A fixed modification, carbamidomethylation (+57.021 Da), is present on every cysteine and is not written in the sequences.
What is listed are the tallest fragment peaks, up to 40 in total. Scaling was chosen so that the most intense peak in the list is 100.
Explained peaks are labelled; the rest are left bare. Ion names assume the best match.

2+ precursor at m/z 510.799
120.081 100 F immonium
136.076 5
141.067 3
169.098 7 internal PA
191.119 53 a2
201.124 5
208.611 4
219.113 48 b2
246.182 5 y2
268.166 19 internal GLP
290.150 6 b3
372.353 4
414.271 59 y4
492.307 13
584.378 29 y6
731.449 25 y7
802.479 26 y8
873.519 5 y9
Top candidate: FAAFGLPAVK - 99%
Chemical formula: C51H77N11O11
Explained intensity: 91%
Bond coverage: 6 of 9
Protein: Molybdenum cofactor guanylyltransferase (mobA, Q57DG4)
Species: Brucella abortus
Order not fixed by the main ion series: G5-L6, P7-A8, V9-K10

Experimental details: The biological source of the sample is Brucella abortus. Brucella abortus was exposed for 3 h to seven single stresses (serum, nutrient starvation, acid/heat/salt/osmotic, peroxide/nitric oxide, oxygen deficiency, iron limitation, polymyxin B) and a combined multi-stress, then compared with a control grown in tryptic soy broth. Label-free proteomics quantified the proteome changes, with two biological and two technical replicates per condition. Sample details: strain: 104-M; material: cells. Proteins were proteolysed with trypsin. Mass spectrometer used: Q Exactive.